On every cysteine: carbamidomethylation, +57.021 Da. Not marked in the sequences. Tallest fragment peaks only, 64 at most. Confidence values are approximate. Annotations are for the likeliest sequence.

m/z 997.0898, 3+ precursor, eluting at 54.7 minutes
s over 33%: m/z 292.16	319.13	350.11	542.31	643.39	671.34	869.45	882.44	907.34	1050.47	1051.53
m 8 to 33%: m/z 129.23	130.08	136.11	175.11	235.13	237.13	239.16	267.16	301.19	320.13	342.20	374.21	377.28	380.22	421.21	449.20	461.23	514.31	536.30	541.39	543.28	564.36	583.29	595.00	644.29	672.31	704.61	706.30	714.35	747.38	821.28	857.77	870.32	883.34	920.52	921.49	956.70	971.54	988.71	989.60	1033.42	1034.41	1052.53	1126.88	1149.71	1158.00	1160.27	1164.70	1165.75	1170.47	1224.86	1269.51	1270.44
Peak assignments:
- 319.13: y2
- 583.29: y4
- 882.44: y7
- 1050.47: y9
- 1160.27: y20++
- 1224.86: y21++
- 235.13: b2
- 292.16: b3
- 542.31: b5
- 671.34: b6
- 449.20: b8++
- 301.19: y2-H2O
- 377.28: a4
- 514.31: a5
- 869.45: a8
- 136.11: immonium Y
- 672.31: b6 M+1
- 883.34: y7 M+1
Likeliest peptide: AYGIHEPEYSNDDPDHVPAPSDTYHY (prob. 99%)
Modified residues: none; Molecular formula: C133H177N33O47; Calculated mass: 2988.2475 Da; Intensity explained: 41%; Protein: HpcH/HpaI aldolase/citrate lyase family protein, putative (MSMEG_2667, A0QVR7); Residues: 281-306; Organism: Mycolicibacterium smegmatis; Precursor neutral mass: 2988.248 Da; Residues the ladder does not order: A1-Y2, I4-H5, P7-E8, Y9-V17, P18-A19, P20-D22, T23-Y24, H25-Y26

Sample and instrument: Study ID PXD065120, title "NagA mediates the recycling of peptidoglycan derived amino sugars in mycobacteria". The sample originates from Mycolicibacterium smegmatis. The protease here was trypsin. Source instrument: Orbitrap Fusion. Expect fragment mass errors of up to 0.5 m/z.